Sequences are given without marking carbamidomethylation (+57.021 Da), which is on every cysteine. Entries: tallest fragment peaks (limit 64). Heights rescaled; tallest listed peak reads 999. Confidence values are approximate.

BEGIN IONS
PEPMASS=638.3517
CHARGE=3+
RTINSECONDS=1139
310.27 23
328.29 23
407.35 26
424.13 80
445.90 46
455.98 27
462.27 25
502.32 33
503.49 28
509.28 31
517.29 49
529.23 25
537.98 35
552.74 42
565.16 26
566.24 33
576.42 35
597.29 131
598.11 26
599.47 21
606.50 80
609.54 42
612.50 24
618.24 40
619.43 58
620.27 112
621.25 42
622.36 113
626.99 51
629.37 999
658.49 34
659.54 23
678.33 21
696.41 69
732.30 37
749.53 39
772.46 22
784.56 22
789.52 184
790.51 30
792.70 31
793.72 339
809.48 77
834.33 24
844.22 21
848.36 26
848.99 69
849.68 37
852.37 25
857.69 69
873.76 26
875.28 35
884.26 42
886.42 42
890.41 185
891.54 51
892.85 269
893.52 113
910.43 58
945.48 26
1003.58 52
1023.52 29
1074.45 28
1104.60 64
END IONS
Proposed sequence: KAQPGDVITITGNNAASKK [confident]
PTMs: none | Explained intensity: 38% | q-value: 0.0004 | Order not shown by the fragments: A2-Q3, P4-D6, G12-K19
Marked peaks:
328.29,b3
445.90,y9++
502.32,y10++
597.29,b6
598.11,b6 isotope
609.54,y12++
678.33,b7-H2O
696.41,b7
789.52,y8
790.51,y8 isotope
793.72,y16++
809.48,b8
890.41,y9
891.54,y9 isotope
892.85,y18++
910.43,b9
1003.58,y10
1023.52,b10
1104.60,y11

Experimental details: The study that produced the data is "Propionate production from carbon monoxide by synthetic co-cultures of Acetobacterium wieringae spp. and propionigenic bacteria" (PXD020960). Species in the dataset: Acetobacterium wieringae and Anaerotignum neopropionicum DSM 3847. The study asks how a synthetic co-culture of the carboxydotrophic acetogen Acetobacterium wieringae strain JM and the propionigenic Anaerotignum neopropionicum converts carbon monoxide into propionate. Co-cultures grown on CO with acetate were sampled for proteomics at the acetogenic phase (day 4) and at later propionigenic phases (days 11 and 15); gel lanes were cut into slices and measured separately. Experimental condition: strain: Acetobacterium wieringae strain JM + Anaerotignum neopropionicum DSM 3847; material: cell pellet; treatment: carbon monoxide with 20 mM acetate; medium: basal medium with 1 mM formate, 0.1 g/L yeast extract, 20 mM acetate, CO/N2/CO2 (50:30:20) headspace; time: day 15; extract: SDS lysate, in-gel trypsin digest; fraction: gel slice 2. enzyme=trypsin. Fragmentation: CID; instrument: LTQ Orbitrap. The fragment scans are low resolution (about ±0.5 m/z).